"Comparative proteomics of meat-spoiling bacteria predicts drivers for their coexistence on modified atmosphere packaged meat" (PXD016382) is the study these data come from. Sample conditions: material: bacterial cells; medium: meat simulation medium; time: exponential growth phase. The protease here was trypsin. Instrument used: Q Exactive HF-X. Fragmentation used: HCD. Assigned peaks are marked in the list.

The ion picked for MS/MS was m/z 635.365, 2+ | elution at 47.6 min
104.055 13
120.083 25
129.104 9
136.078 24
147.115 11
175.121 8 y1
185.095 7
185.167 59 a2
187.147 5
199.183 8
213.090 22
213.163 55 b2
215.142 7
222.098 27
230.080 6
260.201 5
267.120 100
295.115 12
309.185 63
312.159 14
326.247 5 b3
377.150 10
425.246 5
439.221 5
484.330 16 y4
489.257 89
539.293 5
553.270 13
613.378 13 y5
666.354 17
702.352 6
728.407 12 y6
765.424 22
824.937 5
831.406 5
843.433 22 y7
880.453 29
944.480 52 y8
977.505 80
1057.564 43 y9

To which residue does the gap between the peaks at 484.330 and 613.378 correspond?
It works out to 129.048, which fits glutamate (E) (residue mass 129.043).

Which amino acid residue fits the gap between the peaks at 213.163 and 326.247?
The gap amounts to 113.084; the matching residue is leucine or isoleucine (L/I) at residue mass 113.084.

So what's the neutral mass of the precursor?
It comes to 1268.715 Da, via (m/z − 1.00728) × 2.

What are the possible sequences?
VLLTDDEPIVR
Conf.: very high
Probable co-eluting peptide: MYPDVLNYEK, 2+, precursor 636.31. Ions: 147.115 is y1 | 295.115 is b2 | 439.221 is y3 | 553.270 is y4 | 666.354 is y5 | 765.424 is y6 | 880.453 is y7 | 977.505 is y8